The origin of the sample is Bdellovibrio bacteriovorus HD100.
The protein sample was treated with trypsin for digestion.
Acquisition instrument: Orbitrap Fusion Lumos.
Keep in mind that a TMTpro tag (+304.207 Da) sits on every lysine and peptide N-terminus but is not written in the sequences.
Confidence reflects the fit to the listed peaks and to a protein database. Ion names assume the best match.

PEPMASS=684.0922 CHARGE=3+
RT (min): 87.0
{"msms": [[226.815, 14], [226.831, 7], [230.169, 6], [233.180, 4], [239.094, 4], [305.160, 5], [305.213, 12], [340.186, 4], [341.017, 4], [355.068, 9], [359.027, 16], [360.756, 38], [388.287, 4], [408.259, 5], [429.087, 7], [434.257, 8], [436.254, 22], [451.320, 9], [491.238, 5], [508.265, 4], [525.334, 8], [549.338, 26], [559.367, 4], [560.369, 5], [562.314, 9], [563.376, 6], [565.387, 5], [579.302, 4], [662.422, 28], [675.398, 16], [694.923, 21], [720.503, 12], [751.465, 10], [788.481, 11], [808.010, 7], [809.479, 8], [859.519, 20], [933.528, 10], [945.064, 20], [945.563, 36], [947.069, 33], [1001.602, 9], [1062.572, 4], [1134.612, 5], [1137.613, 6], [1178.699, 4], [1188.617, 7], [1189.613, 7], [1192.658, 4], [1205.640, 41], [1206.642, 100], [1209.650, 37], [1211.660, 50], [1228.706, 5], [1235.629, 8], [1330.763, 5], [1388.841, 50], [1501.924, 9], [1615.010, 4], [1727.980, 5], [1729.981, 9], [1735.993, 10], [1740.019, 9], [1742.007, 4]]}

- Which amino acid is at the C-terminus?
  It is lysine (K).

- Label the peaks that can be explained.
  451.320 = y1 +K; 720.503 = y3 +LR; 360.756 = y3++; 525.334 = y6++ +ITD; 1178.699 = y7 +E; 1388.841 = y9 +PL; 694.923 = y9++; 1501.924 = y10 +L; 751.465 = y10++; 1615.010 = y11 +I; 808.010 = y11++; 436.254 = b1 +M; 549.338 = b2 +I; 662.422 = b3 +L; 1001.602 = b6 +PLE; 1330.763 = b9 +ITD; 408.259 = a1; 340.186 = internal PLE; 305.213 = whole tag

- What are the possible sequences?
  MILPLEITDLRK, 0.99
Likely interfering peptide: EQILAWFR, charge 2, m/z 683.89; its peaks: 508.265 = y3; 562.314 = b2; 579.302 = y4; 675.398 = b3; 788.481 = b4; 859.519 = b5; 933.528 = y7